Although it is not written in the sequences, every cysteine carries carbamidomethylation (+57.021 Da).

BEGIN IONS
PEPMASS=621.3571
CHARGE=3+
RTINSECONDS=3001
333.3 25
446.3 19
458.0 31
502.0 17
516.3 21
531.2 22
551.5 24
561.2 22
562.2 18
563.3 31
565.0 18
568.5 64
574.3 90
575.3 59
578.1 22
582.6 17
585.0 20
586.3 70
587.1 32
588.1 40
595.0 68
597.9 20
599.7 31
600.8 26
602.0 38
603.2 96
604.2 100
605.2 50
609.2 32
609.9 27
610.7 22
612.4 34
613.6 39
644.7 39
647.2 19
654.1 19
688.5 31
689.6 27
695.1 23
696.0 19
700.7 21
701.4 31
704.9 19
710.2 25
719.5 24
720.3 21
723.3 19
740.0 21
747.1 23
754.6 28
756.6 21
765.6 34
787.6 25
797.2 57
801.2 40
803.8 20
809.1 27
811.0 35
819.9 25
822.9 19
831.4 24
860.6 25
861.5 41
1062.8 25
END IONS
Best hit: AAVLEYLTAELLELSVK
Match probability: 90%
Mods: none; Formula: C86H144N18O27; Bond coverage: 11 of 16; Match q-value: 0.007; Measured neutral mass: 1861.049 Da
Annotation: 333.3 y(3) +SVK | 446.3 y(4) +L | 688.5 y(6) +LE | 754.6 y(13) 2+ | 811.0 y(14) 2+ +L | 860.6 y(15) 2+ +V | 647.2 b(6) | 861.5 b(8) +LT | 531.2 b(10) 2+ +AE | 588.1 b(11) 2+ +L | 644.7 b(12) 2+ +L | 765.6 b(14) 2+ +EL | 809.1 b(15) 2+ +S | 756.6 b(14)-H2O 2+

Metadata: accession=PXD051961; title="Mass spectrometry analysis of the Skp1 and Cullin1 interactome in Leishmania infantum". Sample: Leishmania infantum. Recorded for this sample: material: promastigote cells; genotype: parental Cas9 T7 (untagged control); treatment: anti-myc pull-down, no bait (control); extract: anti-myc immunoprecipitate, on-bead tryptic digest. The protease used was trypsin. Tandem mass spectra were obtained on LTQ Orbitrap Velos by means of CID fragmentation. Fragment masses are of low resolution, good to about 0.5 m/z.